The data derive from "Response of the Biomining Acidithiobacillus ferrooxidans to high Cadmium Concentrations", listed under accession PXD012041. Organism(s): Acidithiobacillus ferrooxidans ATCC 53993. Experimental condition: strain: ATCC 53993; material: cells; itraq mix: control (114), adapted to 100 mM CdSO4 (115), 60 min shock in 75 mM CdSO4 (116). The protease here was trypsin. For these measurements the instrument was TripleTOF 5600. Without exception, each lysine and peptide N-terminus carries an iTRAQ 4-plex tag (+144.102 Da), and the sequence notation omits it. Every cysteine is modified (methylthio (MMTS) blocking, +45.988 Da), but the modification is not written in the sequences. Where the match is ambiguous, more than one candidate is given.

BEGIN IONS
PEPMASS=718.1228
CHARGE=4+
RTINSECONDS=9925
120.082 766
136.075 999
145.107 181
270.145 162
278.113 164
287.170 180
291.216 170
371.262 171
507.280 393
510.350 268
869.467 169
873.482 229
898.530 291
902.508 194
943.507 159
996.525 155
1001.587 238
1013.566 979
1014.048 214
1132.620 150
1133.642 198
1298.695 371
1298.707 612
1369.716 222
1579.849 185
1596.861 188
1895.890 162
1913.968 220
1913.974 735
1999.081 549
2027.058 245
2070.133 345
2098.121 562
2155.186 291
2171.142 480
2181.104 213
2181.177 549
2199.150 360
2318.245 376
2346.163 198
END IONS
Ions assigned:
  898.530 b6
  1013.566 b7 +D
  507.280 b7(2+)
  1298.707 b10 +LGD
  1369.716 b11 +A
  1596.861 b13 +AR
  1913.974 b16 +YPG
  2027.058 b17 +L
  1014.048 b17(2+)
  2098.121 b18 +A
  2199.150 b19 +T
  510.350 b3-NH3
  996.525 b7-NH3
  1579.849 b13-NH3
  2181.177 b19-H2O
  1999.081 a17
  2070.133 a18
  278.113 internal YN
  120.082 imm(F)
  136.075 imm(Y)
  145.107 intact tag
What it could be:
- LLRIEEDLGDAARYPGLATFYNLD: 0.90
Mods: only the fixed ones
Bond coverage: 9 of 23
Protein: Enolase (eno, B5EPM7)
Position in protein: 403-426
Species: Acidithiobacillus ferrooxidans
Observed mass: 2868.462 Da